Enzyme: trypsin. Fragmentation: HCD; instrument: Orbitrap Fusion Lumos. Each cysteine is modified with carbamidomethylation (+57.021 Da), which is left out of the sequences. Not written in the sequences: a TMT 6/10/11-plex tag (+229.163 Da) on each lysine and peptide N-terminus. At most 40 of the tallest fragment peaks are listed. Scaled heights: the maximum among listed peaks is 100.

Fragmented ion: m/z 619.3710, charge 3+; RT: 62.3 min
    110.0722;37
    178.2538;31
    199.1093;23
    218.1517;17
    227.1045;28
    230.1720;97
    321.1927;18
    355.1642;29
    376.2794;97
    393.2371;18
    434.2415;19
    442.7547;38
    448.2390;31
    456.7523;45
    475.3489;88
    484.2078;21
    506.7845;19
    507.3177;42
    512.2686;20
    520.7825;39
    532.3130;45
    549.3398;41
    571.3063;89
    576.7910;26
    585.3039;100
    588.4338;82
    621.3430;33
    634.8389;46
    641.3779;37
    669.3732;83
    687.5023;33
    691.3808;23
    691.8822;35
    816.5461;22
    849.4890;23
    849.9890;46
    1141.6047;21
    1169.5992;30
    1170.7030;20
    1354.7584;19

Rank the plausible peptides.
1. YRHPEQEVLVK (confidence 0.99)

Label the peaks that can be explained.
imm(H) = 110.0722, int PE-CO = 199.1093, int PE = 227.1045, tag ion = 230.1720, int PEQ = 355.1642, y1 = 376.2794, b1 = 393.2371, b5-NH3++ = 448.2390, b5++ = 456.7523, y2 = 475.3489, int PEQE = 484.2078, b6-NH3++ = 512.2686, b6++ = 520.7825, b2-NH3 = 532.3130, b2 = 549.3398, b7-NH3++ = 576.7910, b7++ = 585.3039, y3 = 588.4338, b8++ = 634.8389, b3-NH3 = 669.3732, y4 = 687.5023, b9++ = 691.3808, b9++ isotope = 691.8822, y5 = 816.5461, a7 = 1141.6047, b7 = 1169.5992, y8 = 1170.7030

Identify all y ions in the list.
y1, y2, y3, y4, y5 and y8.